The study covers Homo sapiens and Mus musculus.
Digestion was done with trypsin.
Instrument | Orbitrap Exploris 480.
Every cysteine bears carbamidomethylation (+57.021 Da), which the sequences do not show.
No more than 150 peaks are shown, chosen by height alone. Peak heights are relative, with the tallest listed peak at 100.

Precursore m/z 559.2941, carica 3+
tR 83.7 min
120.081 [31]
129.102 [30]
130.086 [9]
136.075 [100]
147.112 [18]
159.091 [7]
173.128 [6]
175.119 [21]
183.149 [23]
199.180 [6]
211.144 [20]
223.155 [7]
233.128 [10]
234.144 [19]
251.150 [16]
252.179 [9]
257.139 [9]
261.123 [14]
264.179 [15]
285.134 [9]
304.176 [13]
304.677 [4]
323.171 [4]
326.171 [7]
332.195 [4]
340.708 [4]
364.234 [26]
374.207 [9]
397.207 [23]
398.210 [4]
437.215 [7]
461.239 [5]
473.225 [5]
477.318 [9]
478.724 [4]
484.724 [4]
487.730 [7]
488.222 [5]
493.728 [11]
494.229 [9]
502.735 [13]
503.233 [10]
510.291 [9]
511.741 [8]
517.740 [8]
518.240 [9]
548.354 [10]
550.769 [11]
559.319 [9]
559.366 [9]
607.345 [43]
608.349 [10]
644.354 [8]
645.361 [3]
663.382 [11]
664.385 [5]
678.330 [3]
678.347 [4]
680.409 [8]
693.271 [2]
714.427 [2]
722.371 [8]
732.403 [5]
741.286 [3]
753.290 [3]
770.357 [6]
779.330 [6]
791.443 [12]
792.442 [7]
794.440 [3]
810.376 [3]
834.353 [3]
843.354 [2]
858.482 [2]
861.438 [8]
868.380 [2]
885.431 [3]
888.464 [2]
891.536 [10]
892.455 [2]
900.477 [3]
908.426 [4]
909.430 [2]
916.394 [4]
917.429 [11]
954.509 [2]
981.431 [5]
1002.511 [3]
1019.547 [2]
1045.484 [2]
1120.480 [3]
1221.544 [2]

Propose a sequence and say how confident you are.
ILHLADQYDPLYSK
Confidence in the match: almost certain

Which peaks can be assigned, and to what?
129.102 y1-H2O; 130.086 y1-NH3; 136.075 imm Y; 147.112 y1; 183.149 int(PL-CO); 199.180 a2; 211.144 int(PL); 223.155 int(LH-CO); 234.144 y2; 251.150 int(LH); 304.176 y5 2+; 304.677 y5 2+ isotope; 326.171 int(DPL); 332.195 b6 2+; 364.234 b3; 374.207 int(PLY); 397.207 y3; 398.210 y3 isotope; 437.215 int(HLAD); 461.239 int(PLYS); 477.318 b4; 510.291 y4; 548.354 b5; 607.345 y5; 608.349 y5 isotope; 663.382 b6; 664.385 b6 isotope; 722.371 y6; 791.443 b7; 792.442 b7 isotope; 885.431 y7; 954.509 b8

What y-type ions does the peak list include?
y1, y2, y3, y4, y5, y6 and y7.

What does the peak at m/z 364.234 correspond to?
The peak at m/z 364.234 is b3: the first 3 residues (ILH), charge 1+.

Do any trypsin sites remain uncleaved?
Count: 0.

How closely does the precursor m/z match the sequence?
The calculated m/z is 559.2945, so the error is -0.7 ppm.